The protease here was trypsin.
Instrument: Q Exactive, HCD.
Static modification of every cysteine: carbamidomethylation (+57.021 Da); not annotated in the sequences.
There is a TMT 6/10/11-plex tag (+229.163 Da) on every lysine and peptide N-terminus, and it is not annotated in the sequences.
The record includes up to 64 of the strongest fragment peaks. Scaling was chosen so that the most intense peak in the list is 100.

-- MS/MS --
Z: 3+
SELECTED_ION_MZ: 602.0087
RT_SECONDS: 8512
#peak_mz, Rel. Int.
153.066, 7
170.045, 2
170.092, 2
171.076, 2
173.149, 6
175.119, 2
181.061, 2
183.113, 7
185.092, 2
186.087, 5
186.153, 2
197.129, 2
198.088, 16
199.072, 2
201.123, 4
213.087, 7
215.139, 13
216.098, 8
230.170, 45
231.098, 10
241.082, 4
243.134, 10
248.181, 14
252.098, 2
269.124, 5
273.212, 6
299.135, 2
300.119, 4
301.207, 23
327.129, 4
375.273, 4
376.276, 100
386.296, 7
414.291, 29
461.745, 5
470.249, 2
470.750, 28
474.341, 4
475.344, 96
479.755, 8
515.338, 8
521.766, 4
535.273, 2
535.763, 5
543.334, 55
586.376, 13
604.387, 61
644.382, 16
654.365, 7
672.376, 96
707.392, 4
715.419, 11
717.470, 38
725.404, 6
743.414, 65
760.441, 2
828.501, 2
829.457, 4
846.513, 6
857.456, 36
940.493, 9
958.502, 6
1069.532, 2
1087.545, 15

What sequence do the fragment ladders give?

Precursor (3+) at m/z 602.0087: neutral mass 1803.004 Da.

Reading from the C-terminal end, the y series starts at water plus a proton (19.018):
y1 376.276: +357.258 = K(+229.16)
y2 475.344: +99.068 = V
y3 604.387: +129.043 = E
y4 717.470: +113.083 = L/I
y5 846.513: +129.043 = E
MH+ exceeds the last y ion by 957.50, corresponding to a stretch that the mass alone does not identify

b-ion ladder, read starting at the N-terminus, from a single proton (1.007):
b1 301.207: +300.200 = A with the terminal +229.16
b2 414.291: +113.084 = L/I
b3 543.334: +129.043 = E
b4 672.376: +129.042 = E
b5 743.414: +71.038 = A
b6 857.456: +114.042 = N
b7 958.502: +101.046 = T
b8 1087.545: +129.043 = E

For the matched peptide, ALEEANTELEVK, the calculated mass is 1803.003 Da. The steps do not tell L from I, so the letters chosen there are not shown by the ladders.

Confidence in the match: 0.99
Ion assignments:
* 186.09 = internal-AN
* 198.09 = internal-NT-H2O
* 213.09 = internal-TE-H2O
* 215.14 = internal-LE-CO
* 216.10 = internal-NT
* 230.17 = whole tag
* 231.10 = internal-TE
* 243.13 = internal-LE
* 273.21 = a1
* 301.21 = b1
* 376.28 = y1
* 386.30 = a2
* 414.29 = b2
* 475.34 = y2
* 515.34 = a3
* 543.33 = b3
* 586.38 = y3-H2O
* 604.39 = y3
* 644.38 = a4
* 654.37 = b4-H2O
* 672.38 = b4
* 715.42 = a5
* 717.47 = y4
* 725.40 = b5-H2O
* 743.41 = b5
* 828.50 = y5-H2O
* 829.46 = a6
* 846.51 = y5
* 857.46 = b6
* 940.49 = b7-H2O
* 958.50 = b7
* 1069.53 = b8-H2O
* 1087.55 = b8